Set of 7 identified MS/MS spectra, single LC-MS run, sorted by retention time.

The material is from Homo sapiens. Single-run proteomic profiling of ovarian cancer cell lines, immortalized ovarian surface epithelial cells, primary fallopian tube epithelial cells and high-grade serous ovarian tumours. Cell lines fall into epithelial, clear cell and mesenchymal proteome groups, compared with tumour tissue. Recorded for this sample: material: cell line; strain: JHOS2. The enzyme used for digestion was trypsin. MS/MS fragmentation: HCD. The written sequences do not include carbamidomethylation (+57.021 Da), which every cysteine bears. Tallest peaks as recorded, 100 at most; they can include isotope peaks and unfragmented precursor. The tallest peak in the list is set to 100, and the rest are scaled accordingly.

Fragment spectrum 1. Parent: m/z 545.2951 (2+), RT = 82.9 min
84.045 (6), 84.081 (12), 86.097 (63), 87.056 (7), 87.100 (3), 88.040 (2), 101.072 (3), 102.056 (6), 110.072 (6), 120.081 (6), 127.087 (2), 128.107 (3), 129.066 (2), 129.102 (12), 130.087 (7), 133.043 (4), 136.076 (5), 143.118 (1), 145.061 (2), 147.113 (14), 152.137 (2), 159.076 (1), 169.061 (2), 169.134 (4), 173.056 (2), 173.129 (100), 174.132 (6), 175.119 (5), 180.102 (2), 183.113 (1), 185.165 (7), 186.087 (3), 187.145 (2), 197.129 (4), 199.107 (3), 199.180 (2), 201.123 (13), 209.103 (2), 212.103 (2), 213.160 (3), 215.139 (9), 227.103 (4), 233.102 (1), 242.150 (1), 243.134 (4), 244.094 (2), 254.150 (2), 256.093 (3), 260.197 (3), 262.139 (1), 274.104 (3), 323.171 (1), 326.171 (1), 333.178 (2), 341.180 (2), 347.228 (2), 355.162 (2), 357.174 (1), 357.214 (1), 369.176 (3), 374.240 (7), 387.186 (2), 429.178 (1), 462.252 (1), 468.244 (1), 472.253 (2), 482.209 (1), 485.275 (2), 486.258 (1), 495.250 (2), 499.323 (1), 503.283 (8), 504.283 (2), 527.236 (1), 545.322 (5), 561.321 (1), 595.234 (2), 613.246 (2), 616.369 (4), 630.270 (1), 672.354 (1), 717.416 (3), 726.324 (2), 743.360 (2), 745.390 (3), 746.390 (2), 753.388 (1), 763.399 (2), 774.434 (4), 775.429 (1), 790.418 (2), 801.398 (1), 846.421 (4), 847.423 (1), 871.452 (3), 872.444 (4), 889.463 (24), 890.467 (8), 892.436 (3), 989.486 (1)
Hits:
1. SLN[Deamidated]GTIENLK - high
Labelled peaks: 84.045 imm E-H2O, 84.081 imm K-NH3, 86.097 imm L/I, 87.056 imm N, 87.100 imm L/I M+1, 102.056 imm E, 129.102 y1-H2O, 130.087 y1-NH3, 145.061 internal-N[Deamidated]G-CO, 147.113 y1, 159.076 internal-GT, 173.056 internal-N[Deamidated]G, 173.129 a2, 174.132 a2 M+1, 183.113 b2-H2O, 187.145 internal-TI-CO, 197.129 internal-TI-H2O, 201.123 b2, 215.139 internal-TI, 243.134 internal-IE, 244.094 internal-EN, 256.093 internal-N[Deamidated]GT-H2O, 260.197 y2, 274.104 internal-N[Deamidated]GT, 355.162 b4-H2O, 357.214 y3-NH3, 374.240 y3, 387.186 internal-LN[Deamidated]GT, 485.275 y4-H2O, 486.258 y4-NH3, 503.283 y4, 504.283 y4 M+1, 616.369 y5, 717.416 y6, 774.434 y7, 871.452 y8-H2O, 872.444 y8-NH3, 889.463 y8, 890.467 y8 M+1

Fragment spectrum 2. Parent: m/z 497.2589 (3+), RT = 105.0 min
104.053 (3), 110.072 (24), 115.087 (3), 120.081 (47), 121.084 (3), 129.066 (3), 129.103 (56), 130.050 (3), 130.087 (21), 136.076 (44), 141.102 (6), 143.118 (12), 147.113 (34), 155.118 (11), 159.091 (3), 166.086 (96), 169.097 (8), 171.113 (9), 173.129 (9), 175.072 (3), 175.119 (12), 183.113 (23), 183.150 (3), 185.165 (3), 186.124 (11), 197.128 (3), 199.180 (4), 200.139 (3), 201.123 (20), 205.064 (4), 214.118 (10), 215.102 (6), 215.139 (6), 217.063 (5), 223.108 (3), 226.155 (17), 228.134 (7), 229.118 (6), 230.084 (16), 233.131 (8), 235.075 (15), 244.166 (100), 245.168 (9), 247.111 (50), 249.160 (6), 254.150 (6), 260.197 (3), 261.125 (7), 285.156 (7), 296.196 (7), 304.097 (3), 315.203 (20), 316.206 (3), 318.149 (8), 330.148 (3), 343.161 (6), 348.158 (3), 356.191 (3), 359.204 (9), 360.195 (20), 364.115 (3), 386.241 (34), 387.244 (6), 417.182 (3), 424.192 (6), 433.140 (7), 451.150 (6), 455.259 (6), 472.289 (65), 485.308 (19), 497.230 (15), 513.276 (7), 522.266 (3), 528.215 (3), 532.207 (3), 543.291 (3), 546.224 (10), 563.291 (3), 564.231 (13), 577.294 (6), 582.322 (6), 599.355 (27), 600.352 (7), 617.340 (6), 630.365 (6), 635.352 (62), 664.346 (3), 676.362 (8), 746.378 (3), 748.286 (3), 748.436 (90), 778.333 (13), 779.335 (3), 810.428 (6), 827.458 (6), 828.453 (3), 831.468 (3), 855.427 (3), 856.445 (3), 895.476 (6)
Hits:
1. ISM[Oxidation]SEVDLNVAAPK - high
Labelled peaks: 104.053 imm M, 129.103 y1-H2O, 130.087 y1-NH3, 147.113 y1, 173.129 a2, 183.113 b2-H2O, 201.123 b2, 226.155 y2-H2O, 244.166 y2, 245.168 y2 M+1, 285.156 internal-NVA, 315.203 y3, 316.206 y3 M+1, 330.148 b3-H2O, 343.161 internal-DLN, 348.158 b3, 356.191 internal-NVAA, 364.115 internal-M[Oxidation]SE, 386.241 y4, 387.244 y4 M+1, 417.182 b4-H2O, 451.150 internal-SM[Oxidation]SE, 455.259 y9-NH3++, 485.308 y5, 546.224 b5-H2O, 563.291 y11-NH3++, 564.231 b5, 582.322 y6-NH3, 599.355 y6, 778.333 b7, 779.335 b7 M+1, 810.428 y8-NH3, 827.458 y8

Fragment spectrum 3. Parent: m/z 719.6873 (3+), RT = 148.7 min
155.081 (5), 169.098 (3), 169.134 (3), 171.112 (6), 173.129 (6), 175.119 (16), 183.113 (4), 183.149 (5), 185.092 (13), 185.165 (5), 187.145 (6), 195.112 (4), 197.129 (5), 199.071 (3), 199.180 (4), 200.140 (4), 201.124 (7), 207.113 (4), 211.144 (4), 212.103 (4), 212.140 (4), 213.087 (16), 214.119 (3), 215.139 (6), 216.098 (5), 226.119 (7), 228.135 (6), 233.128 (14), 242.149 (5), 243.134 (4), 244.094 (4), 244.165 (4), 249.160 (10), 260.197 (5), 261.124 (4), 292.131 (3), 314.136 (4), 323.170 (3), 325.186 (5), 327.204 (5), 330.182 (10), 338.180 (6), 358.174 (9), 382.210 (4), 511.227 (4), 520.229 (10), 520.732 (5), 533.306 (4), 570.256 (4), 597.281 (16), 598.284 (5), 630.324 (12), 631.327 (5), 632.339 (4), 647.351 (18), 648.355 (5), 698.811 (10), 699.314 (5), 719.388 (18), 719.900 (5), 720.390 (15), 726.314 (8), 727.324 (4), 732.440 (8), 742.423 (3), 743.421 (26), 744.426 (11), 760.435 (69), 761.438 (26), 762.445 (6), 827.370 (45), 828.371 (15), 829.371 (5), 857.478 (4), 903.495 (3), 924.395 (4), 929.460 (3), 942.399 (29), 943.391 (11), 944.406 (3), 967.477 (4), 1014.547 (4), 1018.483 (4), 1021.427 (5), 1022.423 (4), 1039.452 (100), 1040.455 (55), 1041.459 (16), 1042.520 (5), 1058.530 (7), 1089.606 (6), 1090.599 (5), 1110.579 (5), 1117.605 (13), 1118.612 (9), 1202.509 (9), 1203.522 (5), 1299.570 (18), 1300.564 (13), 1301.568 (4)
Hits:
1. KYQLNLPPYPDTECVYR as its M+1 isotope - fairly high
Labelled peaks: 175.119 y1, 183.149 internal-LP-CO, 185.092 internal-PD-CO, 195.112 internal-PP, 200.140 internal-LN-CO, 211.144 internal-LP, 213.087 internal-PD, 228.135 internal-LN, 233.128 internal-PY-CO, 242.149 internal-QL, 261.124 internal-PY, 292.131 internal-YQ, 314.136 internal-PDT, 325.186 internal-NLP, 338.180 y2, 358.174 internal-PPY, 511.227 y8-H2O++, 520.229 y8++, 520.732 y8++ M+1, 533.306 b4, 570.256 internal-PPYPD, 597.281 y4, 598.284 y4 M+1, 630.324 b5-NH3, 631.327 b5-NH3 M+1, 647.351 b5, 648.355 b5 M+1, 698.811 y11++, 699.314 y11++ M+1, 732.440 a6, 742.423 b6-H2O, 743.421 b6-H2O M+1, 744.426 b6-H2O M+2, 760.435 b6, 761.438 b6 M+1, 762.445 b6 M+2, 827.370 y6, 828.371 y6 M+1, 829.371 y6 M+2, 924.395 y7-H2O, 942.399 y7, 1039.452 y8, 1040.455 y8 M+1, 1041.459 y8 M+2, 1089.606 a9, 1117.605 b9, 1118.612 b9 M+1, 1202.509 y9, 1203.522 y9 M+1, 1299.570 y10, 1300.564 y10 M+1, 1301.568 y10 M+2

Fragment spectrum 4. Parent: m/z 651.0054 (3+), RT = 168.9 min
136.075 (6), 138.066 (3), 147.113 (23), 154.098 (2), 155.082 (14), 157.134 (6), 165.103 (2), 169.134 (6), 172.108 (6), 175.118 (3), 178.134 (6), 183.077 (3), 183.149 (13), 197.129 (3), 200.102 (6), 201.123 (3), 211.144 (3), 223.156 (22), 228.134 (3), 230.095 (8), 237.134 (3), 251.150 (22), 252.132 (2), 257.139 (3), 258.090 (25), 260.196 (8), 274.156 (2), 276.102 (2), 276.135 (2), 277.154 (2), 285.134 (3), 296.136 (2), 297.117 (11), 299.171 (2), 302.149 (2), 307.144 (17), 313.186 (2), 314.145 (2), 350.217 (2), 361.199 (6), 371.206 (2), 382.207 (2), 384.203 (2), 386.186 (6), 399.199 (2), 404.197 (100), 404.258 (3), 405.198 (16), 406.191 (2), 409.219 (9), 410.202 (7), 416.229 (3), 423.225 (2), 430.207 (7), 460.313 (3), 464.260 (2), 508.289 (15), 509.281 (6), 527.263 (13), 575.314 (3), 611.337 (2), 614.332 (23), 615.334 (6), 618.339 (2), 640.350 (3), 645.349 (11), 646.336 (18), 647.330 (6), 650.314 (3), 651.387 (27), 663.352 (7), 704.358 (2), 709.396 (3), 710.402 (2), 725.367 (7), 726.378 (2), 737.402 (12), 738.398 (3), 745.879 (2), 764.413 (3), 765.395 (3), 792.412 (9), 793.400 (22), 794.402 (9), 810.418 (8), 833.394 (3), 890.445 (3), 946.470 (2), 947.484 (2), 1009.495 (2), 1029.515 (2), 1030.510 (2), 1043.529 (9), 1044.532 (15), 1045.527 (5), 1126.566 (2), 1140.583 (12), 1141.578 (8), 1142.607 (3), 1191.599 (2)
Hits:
1. QANLVHFPPGFQPIPCK as its M+1 isotope - fairly high
Labelled peaks: 147.113 y1, 155.082 internal-PG, 172.108 a2, 183.077 b2-NH3, 183.149 internal-PI-CO, 200.102 b2, 211.144 internal-PI, 228.134 internal-NL, 230.095 internal-PC-CO, 237.134 internal-VH, 252.132 internal-PPG, 257.139 internal-HF-CO, 258.090 internal-PC, 276.135 internal-FQ, 285.134 internal-HF, 296.136 b3-H2O, 297.117 b3-NH3, 299.171 internal-ANL, 302.149 internal-PGF, 307.144 y2, 314.145 b3, 350.217 internal-LVH, 384.203 internal-VHF, 386.186 y3-H2O, 399.199 internal-FPPG, 404.197 y3, 405.198 y3 M+1, 409.219 b4-H2O, 410.202 b4-NH3, 430.207 internal-PGFQ, 464.260 internal-NLVH, 508.289 b5-H2O, 527.263 internal-PPGFQ, 614.332 y5, 615.334 y5 M+1, 645.349 b6-H2O, 646.336 b6-NH3, 663.352 b6, 725.367 y6-NH3, 765.395 b14-NH3++, 792.412 b7-H2O, 793.400 b7-NH3, 794.402 b7-NH3 M+1, 810.418 b7, 890.445 b8-NH3, 946.470 y8, 1043.529 y9, 1044.532 b10-NH3, 1045.527 b10-NH3 M+1, 1140.583 y10, 1141.578 y10 M+1, 1191.599 b11-NH3

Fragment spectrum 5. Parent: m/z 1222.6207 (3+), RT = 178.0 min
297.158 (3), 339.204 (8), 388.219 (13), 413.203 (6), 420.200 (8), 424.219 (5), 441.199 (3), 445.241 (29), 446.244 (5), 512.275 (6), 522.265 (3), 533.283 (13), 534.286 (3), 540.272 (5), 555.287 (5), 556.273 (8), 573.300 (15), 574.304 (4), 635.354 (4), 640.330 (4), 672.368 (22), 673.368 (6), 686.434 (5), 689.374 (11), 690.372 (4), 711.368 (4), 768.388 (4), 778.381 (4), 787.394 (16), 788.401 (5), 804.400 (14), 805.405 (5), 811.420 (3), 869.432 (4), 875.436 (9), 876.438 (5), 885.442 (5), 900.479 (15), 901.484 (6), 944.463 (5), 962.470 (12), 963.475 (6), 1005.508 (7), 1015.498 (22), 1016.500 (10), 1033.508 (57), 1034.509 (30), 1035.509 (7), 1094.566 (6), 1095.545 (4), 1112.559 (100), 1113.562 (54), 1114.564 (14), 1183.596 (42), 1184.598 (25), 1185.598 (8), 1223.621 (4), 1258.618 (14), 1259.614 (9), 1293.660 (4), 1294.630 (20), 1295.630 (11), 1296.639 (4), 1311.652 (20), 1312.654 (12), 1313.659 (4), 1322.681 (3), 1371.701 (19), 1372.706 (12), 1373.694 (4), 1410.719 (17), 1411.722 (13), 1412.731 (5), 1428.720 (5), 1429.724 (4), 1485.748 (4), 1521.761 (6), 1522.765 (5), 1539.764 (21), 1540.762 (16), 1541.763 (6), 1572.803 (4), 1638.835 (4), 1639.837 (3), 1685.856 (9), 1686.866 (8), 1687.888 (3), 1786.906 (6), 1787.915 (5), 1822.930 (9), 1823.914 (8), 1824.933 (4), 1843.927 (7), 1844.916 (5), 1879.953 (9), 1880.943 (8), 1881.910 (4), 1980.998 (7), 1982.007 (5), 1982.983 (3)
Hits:
1. PQGHIGVDASAPQIGGSITGPSVEVQAPDIDVQGPGSK - high
Labelled peaks: 297.158 internal-APQ, 339.204 internal-PQI, 388.219 y4, 413.203 internal-PSVE, 420.200 b4, 441.199 internal-PDID, 445.241 y5, 446.244 y5 M+1, 512.275 internal-PSVEV, 533.283 b5, 534.286 b5 M+1, 555.287 y6-H2O, 556.273 y6-NH3, 573.300 y6, 574.304 y6 M+1, 640.330 internal-PSVEVQ, 672.368 y7, 673.368 y7 M+1, 689.374 b7, 690.372 b7 M+1, 778.381 b17-NH3++, 787.394 y8, 788.401 y8 M+1, 804.400 b8, 805.405 b8 M+1, 875.436 b9, 876.438 b9 M+1, 885.442 b19-NH3++, 900.479 y9, 901.484 y9 M+1, 944.463 b10-H2O, 962.470 b10, 963.475 b10 M+1, 1005.508 b22-H2O++, 1015.498 y10, 1016.500 y10 M+1, 1033.508 b11, 1034.509 b11 M+1, 1035.509 b11 M+2, 1112.559 y11, 1113.562 y11 M+1, 1114.564 y11 M+2, 1183.596 y12, 1184.598 y12 M+1, 1185.598 y12 M+2, 1258.618 b13, 1259.614 b13 M+1, 1294.630 y13-NH3, 1295.630 y13-NH3 M+1, 1296.639 y13-NH3 M+2, 1311.652 y13, 1312.654 y13 M+1, 1313.659 y13 M+2, 1371.701 b14, 1372.706 b14 M+1, 1410.719 y14, 1411.722 y14 M+1, 1412.731 y14 M+2, 1428.720 b15, 1429.724 b15 M+1, 1485.748 b16, 1521.761 y15-H2O, 1522.765 y15-H2O M+1, 1539.764 y15, 1540.762 y15 M+1, 1541.763 y15 M+2, 1638.835 y16, 1639.837 y16 M+1, 1685.856 b18, 1686.866 b18 M+1, 1786.906 b19, 1787.915 b19 M+1, 1822.930 y18, 1843.927 b20, 1844.916 b20 M+1, 1879.953 y19, 1880.943 y19 M+1, 1980.998 y20, 1982.007 y20 M+1

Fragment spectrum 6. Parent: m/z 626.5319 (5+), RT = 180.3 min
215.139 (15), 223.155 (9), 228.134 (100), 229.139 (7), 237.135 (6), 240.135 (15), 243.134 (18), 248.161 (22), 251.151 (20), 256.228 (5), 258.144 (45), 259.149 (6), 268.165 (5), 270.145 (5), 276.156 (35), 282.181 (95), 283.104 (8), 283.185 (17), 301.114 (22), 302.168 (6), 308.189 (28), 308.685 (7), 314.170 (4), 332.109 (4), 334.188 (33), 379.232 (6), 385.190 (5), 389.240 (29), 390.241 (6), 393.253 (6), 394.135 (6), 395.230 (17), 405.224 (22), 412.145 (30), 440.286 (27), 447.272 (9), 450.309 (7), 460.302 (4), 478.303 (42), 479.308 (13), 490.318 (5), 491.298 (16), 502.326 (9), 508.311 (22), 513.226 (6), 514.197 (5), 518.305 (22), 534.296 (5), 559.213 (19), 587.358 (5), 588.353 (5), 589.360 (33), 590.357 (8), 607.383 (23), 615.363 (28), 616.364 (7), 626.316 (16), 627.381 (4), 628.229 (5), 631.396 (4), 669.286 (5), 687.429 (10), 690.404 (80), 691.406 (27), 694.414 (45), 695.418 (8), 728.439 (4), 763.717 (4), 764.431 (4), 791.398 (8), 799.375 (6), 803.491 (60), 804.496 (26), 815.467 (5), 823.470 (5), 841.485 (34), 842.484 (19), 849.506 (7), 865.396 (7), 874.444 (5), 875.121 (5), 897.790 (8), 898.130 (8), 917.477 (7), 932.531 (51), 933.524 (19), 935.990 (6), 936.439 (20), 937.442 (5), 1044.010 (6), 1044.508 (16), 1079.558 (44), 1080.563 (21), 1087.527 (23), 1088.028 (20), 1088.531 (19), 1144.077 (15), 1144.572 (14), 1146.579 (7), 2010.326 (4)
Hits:
1. QVPIAPVHLSSEDGGDRLSTHELTSLLEK - fairly high
Labelled peaks: 228.134 b2, 229.139 b2 M+1, 258.144 y2-H2O, 259.149 y2-H2O M+1, 268.165 internal-APV, 276.156 y2, 282.181 internal-PIA, 283.185 internal-PIA M+1, 332.109 internal-SED, 334.188 internal-PVH, 379.232 internal-PIAP, 389.240 y3, 390.241 y3 M+1, 405.224 internal-APVH, 447.272 internal-PVHL, 478.303 internal-PIAPV, 479.308 internal-PIAPV M+1, 491.298 b5-H2O, 502.326 y4, 588.353 b6-H2O, 589.360 y5, 615.363 internal-PIAPVH, 616.364 internal-PIAPVH M+1, 687.429 b7-H2O, 690.404 y6, 691.406 y6 M+1, 803.491 y7, 804.496 y7 M+1, 897.790 y25+++, 898.130 y25+++ M+1, 932.531 y8, 935.990 y17++, 1044.010 y19++, 1044.508 y19++ M+1, 1087.527 y20++, 1088.028 y20++ M+1, 1088.531 y20++ M+2, 1144.077 y21++, 1144.572 y21++ M+1

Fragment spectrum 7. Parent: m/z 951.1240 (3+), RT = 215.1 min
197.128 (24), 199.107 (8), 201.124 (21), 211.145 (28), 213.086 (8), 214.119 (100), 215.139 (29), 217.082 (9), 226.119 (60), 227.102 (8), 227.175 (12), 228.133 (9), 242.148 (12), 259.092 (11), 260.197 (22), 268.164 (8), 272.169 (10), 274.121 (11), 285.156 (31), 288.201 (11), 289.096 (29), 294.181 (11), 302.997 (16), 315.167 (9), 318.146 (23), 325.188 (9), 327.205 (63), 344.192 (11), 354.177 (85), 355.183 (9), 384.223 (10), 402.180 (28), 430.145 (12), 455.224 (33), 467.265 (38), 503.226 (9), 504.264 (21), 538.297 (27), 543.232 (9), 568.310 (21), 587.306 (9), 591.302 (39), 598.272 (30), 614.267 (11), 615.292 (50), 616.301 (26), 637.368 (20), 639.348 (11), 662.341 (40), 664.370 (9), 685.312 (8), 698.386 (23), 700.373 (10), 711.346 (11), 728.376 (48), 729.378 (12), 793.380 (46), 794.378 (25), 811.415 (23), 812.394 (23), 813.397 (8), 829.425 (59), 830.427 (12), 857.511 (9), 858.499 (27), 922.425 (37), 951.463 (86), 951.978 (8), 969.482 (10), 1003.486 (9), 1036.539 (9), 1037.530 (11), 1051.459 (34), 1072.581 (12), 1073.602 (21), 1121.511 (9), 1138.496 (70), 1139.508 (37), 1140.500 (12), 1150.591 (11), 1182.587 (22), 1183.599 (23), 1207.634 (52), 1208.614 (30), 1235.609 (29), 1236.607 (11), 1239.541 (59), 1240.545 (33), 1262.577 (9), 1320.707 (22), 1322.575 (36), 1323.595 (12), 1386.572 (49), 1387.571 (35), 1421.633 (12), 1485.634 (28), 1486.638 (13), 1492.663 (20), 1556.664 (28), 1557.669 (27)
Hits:
1. NVLCGAITPQQIAVM[Oxidation]TSEEMASDELK - high
Labelled peaks: 197.128 internal-IT-H2O, 199.107 internal-TP, 214.119 b2, 215.139 internal-IT, 217.082 internal-SE, 226.119 internal-PQ, 242.148 internal-QI, 259.092 internal-EE, 260.197 y2, 274.121 internal-LC, 289.096 internal-CGA, 318.146 internal-AVM[Oxidation], 327.205 b3, 354.177 internal-PQQ, 355.183 internal-PQQ M+1, 402.180 internal-LCGA, 455.224 internal-TPQQ, 467.265 internal-PQQI, 504.264 y4, 538.297 internal-PQQIA, 591.302 y5, 598.272 b6-NH3, 615.292 b6, 616.301 b6 M+1, 637.368 internal-PQQIAV, 662.341 y6, 711.346 b7-NH3, 728.376 b7, 729.378 b7 M+1, 793.380 y7, 794.378 y7 M+1, 811.415 b8-H2O, 812.394 b8-NH3, 813.397 b8-NH3 M+1, 829.425 b8, 830.427 b8 M+1, 922.425 y8, 1036.539 b10-H2O, 1051.459 y9, 1138.496 y10, 1139.508 y10 M+1, 1182.587 b11, 1183.599 b11 M+1, 1239.541 y11, 1240.545 y11 M+1, 1322.575 y12-CH4SO, 1386.572 y12, 1387.571 y12 M+1, 1485.634 y13, 1486.638 y13 M+1, 1556.664 y14, 1557.669 y14 M+1